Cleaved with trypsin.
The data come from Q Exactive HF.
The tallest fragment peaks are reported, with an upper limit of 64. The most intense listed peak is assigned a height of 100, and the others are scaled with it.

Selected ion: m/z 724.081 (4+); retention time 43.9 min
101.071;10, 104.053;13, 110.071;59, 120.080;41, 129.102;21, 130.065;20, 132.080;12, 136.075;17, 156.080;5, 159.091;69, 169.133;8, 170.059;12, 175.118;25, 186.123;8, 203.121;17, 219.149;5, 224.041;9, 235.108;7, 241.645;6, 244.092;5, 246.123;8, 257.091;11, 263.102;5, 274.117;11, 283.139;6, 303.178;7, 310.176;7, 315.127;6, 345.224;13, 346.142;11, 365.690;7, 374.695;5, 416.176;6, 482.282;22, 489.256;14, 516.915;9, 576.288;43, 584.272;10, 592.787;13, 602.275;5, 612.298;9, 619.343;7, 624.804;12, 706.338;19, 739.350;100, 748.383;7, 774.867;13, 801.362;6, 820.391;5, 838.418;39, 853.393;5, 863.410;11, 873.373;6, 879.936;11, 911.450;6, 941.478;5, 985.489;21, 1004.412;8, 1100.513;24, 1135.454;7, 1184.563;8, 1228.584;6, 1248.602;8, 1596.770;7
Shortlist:
1. MVDFHGWMMPLHYGSQLDEHHAVR	0.65
2. MVDFHGWMMPLHYGSQIDEHHAVR	0.30
These differ only by I and L, which have the same mass.
Precursor neutral mass: 2892.295 Da
Explained peaks, taking the likeliest candidate:
* 101.071 = immonium Q
* 104.053 = immonium M
* 110.071 = immonium H
* 120.080 = immonium F
* 136.075 = immonium Y
* 159.091 = immonium W
* 175.118 = y1
* 203.121 = a2
* 235.108 = internal DF-CO
* 241.645 = y4++
* 263.102 = internal DF
* 310.176 = y5++
* 345.224 = y3
* 346.142 = b3
* 365.690 = y6-H2O++
* 374.695 = y6++
* 482.282 = y4
* 516.915 = y13+++
* 619.343 = y5
* 624.804 = y11++
* 706.338 = y12++
* 748.383 = y6
* 774.867 = y13++
* 863.410 = y7
* 873.373 = b7
* 879.936 = y15++
* 1004.412 = b8
* 1135.454 = b9
* 1248.602 = y11